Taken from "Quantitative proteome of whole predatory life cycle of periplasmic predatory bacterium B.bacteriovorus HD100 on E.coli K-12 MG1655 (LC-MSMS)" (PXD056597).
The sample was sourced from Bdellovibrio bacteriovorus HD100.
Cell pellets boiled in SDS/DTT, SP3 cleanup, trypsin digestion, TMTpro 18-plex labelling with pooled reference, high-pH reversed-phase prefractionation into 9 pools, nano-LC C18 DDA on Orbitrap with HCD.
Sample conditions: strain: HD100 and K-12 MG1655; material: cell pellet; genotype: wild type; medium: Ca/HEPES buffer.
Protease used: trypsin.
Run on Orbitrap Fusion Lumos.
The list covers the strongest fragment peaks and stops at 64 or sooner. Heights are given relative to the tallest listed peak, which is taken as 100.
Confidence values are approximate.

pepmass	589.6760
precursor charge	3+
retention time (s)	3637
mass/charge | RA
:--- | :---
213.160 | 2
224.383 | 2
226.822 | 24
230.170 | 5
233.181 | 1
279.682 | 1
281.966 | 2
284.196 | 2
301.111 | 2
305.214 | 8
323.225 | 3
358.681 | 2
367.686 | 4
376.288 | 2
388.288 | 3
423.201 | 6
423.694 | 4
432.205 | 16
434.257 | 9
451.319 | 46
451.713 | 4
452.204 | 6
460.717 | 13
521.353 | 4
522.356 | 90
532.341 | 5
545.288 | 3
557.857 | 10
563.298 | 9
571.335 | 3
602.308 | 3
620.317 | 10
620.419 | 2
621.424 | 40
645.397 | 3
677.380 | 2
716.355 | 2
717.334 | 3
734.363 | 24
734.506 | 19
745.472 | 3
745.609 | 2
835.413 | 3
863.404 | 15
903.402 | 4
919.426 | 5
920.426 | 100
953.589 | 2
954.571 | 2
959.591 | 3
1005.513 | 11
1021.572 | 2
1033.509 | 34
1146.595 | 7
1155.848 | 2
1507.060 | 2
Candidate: (+304.21)-EEGNEGILVAK(+304.21) (confidence 0.99)
Molecular formula: C65[13C]14H133N15[15N]4O25
Explained intensity: 74%
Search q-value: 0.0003
Protein: Class III signal peptide-containing protein (B9G79_05695, A0A1Z3N6L6)
Position in protein: 33-43
Taxon: Bdellovibrio bacteriovorus
Neutral mass: 1766.006 Da
Order not shown by the fragments: none
Peak assignments:
920.426,b6
522.356,y2
451.319,y1
621.424,y3
1033.509,b7
734.363,b4
734.506,y4
863.404,b5
1005.513,a7
620.317,b3
563.298,b2
434.257,b1
305.214,cleaved tag
1146.595,b8
903.402,b6-NH3
602.308,b3-H2O
545.288,b2-H2O
717.334,b4-NH3
835.413,a5
716.355,b4-H2O
284.196,internal GIL
213.160,internal LV
301.111,internal EGN